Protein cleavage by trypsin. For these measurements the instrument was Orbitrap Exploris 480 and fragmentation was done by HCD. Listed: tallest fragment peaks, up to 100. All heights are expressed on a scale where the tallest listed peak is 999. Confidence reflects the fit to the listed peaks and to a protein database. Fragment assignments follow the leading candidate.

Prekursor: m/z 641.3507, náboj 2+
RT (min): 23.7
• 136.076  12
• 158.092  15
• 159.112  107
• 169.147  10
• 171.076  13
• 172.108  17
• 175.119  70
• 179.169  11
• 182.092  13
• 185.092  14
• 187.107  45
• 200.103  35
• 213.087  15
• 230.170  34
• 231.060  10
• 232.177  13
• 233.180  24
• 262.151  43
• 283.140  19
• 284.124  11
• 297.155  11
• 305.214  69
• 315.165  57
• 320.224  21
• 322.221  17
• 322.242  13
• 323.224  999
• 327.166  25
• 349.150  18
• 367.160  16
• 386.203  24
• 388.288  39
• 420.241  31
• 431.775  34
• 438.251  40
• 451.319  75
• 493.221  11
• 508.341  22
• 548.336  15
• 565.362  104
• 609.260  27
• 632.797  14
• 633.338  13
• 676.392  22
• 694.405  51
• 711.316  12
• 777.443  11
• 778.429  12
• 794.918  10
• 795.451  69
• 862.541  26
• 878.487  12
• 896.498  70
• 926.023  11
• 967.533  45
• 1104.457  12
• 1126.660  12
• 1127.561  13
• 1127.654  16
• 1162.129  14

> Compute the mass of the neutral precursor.
In daltons, 1280.687, from (m/z − 1.00728) × 2.

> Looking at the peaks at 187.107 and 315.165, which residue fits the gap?
Between the peaks lies a gap of 128.058, matching glutamine (Q), for which the residue mass is 128.059.

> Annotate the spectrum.
159.11: a2
187.11: b2
297.16: b3-H2O
305.21: intact tag
315.17: b3
386.20: b4
451.32: y1
548.34: y2-NH3
565.36: y2
676.39: y3-H2O
694.41: y3
777.44: y4-H2O
778.43: y4-NH3
795.45: y4
878.49: y5-H2O
896.50: y5
967.53: y6

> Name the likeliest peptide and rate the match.
1. SVQATTENK[TMTpro] (0.99)

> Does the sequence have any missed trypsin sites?
Zero.

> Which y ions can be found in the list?
y1, y2, y3, y4, y5 and y6.

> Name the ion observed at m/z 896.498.
The signal at m/z 896.498 is annotated y5: the last 5 residues (TTENK), charge 1+.

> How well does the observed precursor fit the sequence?
From the calculated m/z, 641.3521, an error of -2.2 ppm follows.